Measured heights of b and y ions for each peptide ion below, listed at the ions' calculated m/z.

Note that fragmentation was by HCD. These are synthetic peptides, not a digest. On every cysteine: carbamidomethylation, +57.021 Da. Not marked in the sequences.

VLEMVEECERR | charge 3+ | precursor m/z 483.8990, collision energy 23
peak(175.119, 1) [y1]
peak(213.160, 12) [b2]
peak(331.220, 1) [y2]
peak(342.202, 2) [b3]
peak(375.172, 1) [y5++]
peak(439.693, 3) [y6++]
peak(489.227, 5) [y7++]
peak(554.747, 15) [y8++]
peak(619.269, 100) [y9++]
peak(675.811, 27) [y10++]

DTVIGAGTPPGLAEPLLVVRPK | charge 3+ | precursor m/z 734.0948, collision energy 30
peak(147.113, 1) [y1]
peak(217.082, 9) [b2]
peak(244.166, 1) [y2]
peak(316.150, 15) [b3]
peak(400.267, 1) [y3]
peak(429.234, 3) [b4]
peak(461.316, 3) [y8++]
peak(486.256, 2) [b5]
peak(499.335, 1) [y4]
peak(557.293, 2) [b6]
peak(598.404, 3) [y5]
peak(614.314, 1) [b7]
peak(646.408, 1) [y12++]
peak(694.935, 4) [y13++]
peak(711.488, 2) [y6]
peak(715.362, 1) [b8]
peak(743.461, 100) [y14++]
peak(793.985, 4) [y15++]
peak(822.496, 6) [y16++]
peak(824.572, 1) [y7]
peak(858.014, 4) [y17++]
peak(886.525, 16) [y18++]
peak(921.624, 7) [y8]
peak(943.067, 5) [y19++]
peak(1050.667, 2) [y9]
peak(1121.704, 4) [y10]
peak(1234.788, 1) [y11]
peak(1291.810, 1) [y12]
peak(1388.862, 5) [y13]
peak(1485.915, 4) [y14]

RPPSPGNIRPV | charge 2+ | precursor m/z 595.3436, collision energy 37
peak(215.139, 74) [y2]
peak(353.685, 8) [b7++]
peak(371.240, 9) [y3]
peak(376.724, 17) [y7++]
peak(438.246, 16) [b4]
peak(468.767, 8) [y9++]
peak(488.278, 96) [b9++]
peak(517.293, 49) [y10++]
peak(536.804, 13) [b10++]
peak(592.320, 17) [b6]
peak(706.363, 57) [b7]
peak(752.441, 29) [y7]
peak(819.447, 41) [b8]
peak(839.473, 22) [y8]
peak(936.526, 75) [y9]
peak(1033.579, 100) [y10]

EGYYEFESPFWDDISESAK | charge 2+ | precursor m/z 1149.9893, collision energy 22
peak(218.150, 1) [y2]
peak(305.182, 13) [y3]
peak(350.135, 11) [b3]
peak(434.225, 2) [y4]
peak(513.198, 7) [b4]
peak(521.257, 17) [y5]
peak(642.241, 16) [b5]
peak(749.368, 6) [y7]
peak(789.309, 17) [b6]
peak(829.373, 2) [y14++]
peak(864.395, 16) [y8]
peak(918.352, 28) [b7]
peak(975.426, 18) [y16++]
peak(1005.384, 37) [b8]
peak(1050.474, 15) [y9]
peak(1056.957, 3) [y17++]
peak(1197.542, 6) [y10]
peak(1249.505, 7) [b10]
peak(1294.595, 100) [y11]
peak(1381.627, 72) [y12]
peak(1435.584, 3) [b11]
peak(1510.670, 32) [y13]
peak(1550.611, 2) [b12]
peak(1657.738, 30) [y14]
peak(1778.722, 5) [b14]
peak(1786.781, 10) [y15]

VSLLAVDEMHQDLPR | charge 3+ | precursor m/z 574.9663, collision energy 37
peak(175.119, 22) [y1]
peak(187.108, 41) [b2]
peak(272.172, 51) [y2]
peak(300.192, 10) [b3]
peak(383.204, 48) [y6++]
peak(385.256, 100) [y3]
peak(448.724, 18) [y7++]
peak(500.283, 35) [y4]
peak(513.245, 15) [y8++]
peak(570.759, 39) [y9++]
peak(620.293, 39) [y10++]
peak(628.341, 73) [y5]
peak(655.812, 51) [y11++]
peak(712.354, 18) [y12++]
peak(765.400, 95) [y6]
peak(896.441, 48) [y7]
peak(1025.483, 41) [y8]
peak(1140.510, 78) [y9]
peak(1239.579, 35) [y10]
peak(1310.616, 25) [y11]

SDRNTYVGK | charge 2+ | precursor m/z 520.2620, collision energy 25
peak(147.113, 32) [y1]
peak(203.066, 2) [b2]
peak(204.134, 89) [y2]
peak(303.203, 21) [y3]
peak(359.167, 3) [b3]
peak(369.164, 4) [b6++]
peak(418.698, 2) [b7++]
peak(419.233, 50) [y7++]
peak(447.209, 2) [b8++]
peak(466.266, 3) [y4]
peak(473.210, 2) [b4]
peak(476.746, 2) [y8++]
peak(567.314, 2) [y5]
peak(574.258, 8) [b5]
peak(681.357, 3) [y6]
peak(737.321, 37) [b6]
peak(836.390, 100) [b7]
peak(893.411, 43) [b8]

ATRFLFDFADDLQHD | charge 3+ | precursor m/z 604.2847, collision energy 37
peak(134.045, 9) [y1]
peak(271.104, 59) [y2]
peak(329.193, 6) [b3]
peak(399.162, 9) [y3]
peak(426.224, 5) [b7++]
peak(476.262, 5) [b4]
peak(512.246, 8) [y4]
peak(589.346, 23) [b5]
peak(627.273, 12) [y5]
peak(736.414, 9) [b6]
peak(742.300, 20) [y6]
peak(813.337, 14) [y7]
peak(851.441, 100) [b7]
peak(998.509, 10) [b8]

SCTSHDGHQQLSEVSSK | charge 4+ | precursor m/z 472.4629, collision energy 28
peak(147.113, 39) [y1]
peak(234.145, 15) [y2]
peak(248.070, 18) [b2]
peak(287.108, 7) [b5++]
peak(321.177, 36) [y3]
peak(380.149, 33) [b10+++]
peak(420.245, 23) [y4]
peak(484.567, 13) [y13+++]
peak(505.691, 13) [b9++]
peak(513.578, 12) [y14+++]
peak(547.261, 100) [y15+++]
peak(549.288, 23) [y5]
peak(569.720, 54) [b10++]
peak(600.604, 62) [y16+++]
peak(626.262, 14) [b11++]
peak(636.320, 57) [y6]
peak(657.818, 15) [y12++]
peak(669.778, 12) [b12++]
peak(734.299, 17) [b13++]
peak(749.404, 14) [y7]

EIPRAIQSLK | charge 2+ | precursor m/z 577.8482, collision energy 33
peak(147.113, 88) [y1]
peak(243.134, 22) [b2]
peak(260.197, 27) [y2]
peak(347.229, 29) [y3]
peak(404.737, 7) [b7++]
peak(456.785, 85) [y8++]
peak(475.287, 9) [y4]
peak(496.288, 6) [b4]
peak(513.327, 44) [y9++]
peak(567.325, 9) [b5]
peak(588.372, 3) [y5]
peak(659.409, 7) [y6]
peak(680.409, 24) [b6]
peak(808.468, 40) [b7]
peak(815.510, 3) [y7]
peak(895.500, 100) [b8]
peak(912.562, 86) [y8]
peak(1008.584, 54) [b9]